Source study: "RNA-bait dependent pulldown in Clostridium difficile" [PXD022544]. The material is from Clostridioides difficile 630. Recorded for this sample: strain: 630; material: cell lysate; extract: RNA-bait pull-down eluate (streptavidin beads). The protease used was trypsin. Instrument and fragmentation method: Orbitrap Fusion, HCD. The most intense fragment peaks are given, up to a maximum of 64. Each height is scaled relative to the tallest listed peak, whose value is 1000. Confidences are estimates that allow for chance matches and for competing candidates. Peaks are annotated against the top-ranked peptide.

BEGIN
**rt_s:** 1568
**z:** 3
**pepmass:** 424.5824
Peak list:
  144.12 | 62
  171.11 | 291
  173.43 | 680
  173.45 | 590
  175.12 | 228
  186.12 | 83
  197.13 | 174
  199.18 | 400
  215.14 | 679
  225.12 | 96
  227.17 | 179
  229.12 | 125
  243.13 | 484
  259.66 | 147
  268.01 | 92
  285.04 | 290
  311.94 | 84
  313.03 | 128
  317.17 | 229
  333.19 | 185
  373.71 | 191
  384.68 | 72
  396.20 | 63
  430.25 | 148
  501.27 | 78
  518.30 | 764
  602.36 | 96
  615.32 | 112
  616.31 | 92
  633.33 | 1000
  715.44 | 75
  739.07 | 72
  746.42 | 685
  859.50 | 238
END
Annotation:
y6	633.33
y5	518.30
y7	746.42
internal-EL-28	215.14
internal-EL	243.13
internal-LL-28	199.18
b2	171.11
y8	859.50
y6^2	317.17
y1	175.12
y7^2	373.71
y3	333.19
internal-LL	227.17
y8^2	430.25
y5^2	259.66
internal-VE	229.12
y6-18	615.32
internal-EL-18	225.12
y6-17	616.31
internal-GK	186.12
Best match: AVELLLDGKSAR - almost certain, 99%
Chemical formula: C55H98N16O18
Monoisotopic mass: 1270.7245 Da
Intensity explained: 71%
Bonds covered: 7 of 11
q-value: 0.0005
Protein match: ATP-dependent 6-phosphofructokinase (pfkA, Q180P4)
Position in protein: 271-282
Taxon: Clostridioides difficile
Order not fixed by the main ion series: A1-V2, E3-L4, G8-K9, S10-A11